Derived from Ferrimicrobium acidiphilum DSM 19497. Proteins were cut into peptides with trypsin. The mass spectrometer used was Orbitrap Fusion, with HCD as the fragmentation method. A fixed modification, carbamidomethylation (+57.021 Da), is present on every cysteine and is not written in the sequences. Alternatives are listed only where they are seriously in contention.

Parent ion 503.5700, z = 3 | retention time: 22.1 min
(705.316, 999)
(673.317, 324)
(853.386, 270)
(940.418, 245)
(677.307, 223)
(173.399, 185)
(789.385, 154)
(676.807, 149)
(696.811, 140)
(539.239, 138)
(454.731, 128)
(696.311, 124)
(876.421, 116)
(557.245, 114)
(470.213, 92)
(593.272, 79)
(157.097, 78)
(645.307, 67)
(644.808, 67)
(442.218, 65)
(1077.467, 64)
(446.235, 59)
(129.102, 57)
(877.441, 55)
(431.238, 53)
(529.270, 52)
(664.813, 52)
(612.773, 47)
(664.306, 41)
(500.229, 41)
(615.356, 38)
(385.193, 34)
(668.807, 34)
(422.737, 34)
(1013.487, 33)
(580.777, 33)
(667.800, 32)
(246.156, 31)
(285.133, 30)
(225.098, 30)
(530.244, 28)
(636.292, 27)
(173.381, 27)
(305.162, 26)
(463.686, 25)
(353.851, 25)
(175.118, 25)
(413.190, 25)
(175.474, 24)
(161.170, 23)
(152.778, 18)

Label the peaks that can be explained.
a2	129.102
b2	157.097
y1	175.118
int(HS)	225.098
y2	246.156
int(FH)	285.133
int(GAFH)	413.190
y4	446.235
y5-CH4SO	529.270
y9-H2O++	530.244
y9++	539.239
y10-CH4SO++	580.777
y5	593.272
y10++	612.773
y12-CH4SO++	644.808
y12-CH4SO++ isotope	645.307
b13++	667.800
y13-CH4SO++	673.317
y12++	676.807
y12++ isotope	677.307
y13-H2O++	696.311
y13-NH3++	696.811
y13++	705.316
y7-CH4SO	789.385
y7	853.386
y8-CH4SO	876.421
y8	940.418
y9	1077.467

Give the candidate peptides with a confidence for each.
VGGAFHSPYM[+15.9949]EAAR
Match confidence: near certain, 99%

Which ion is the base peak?
The ion y13++ gives the peak at m/z 705.316; it corresponds to the last 13 residues (GGAFHSPYMEAAR), charge 2+.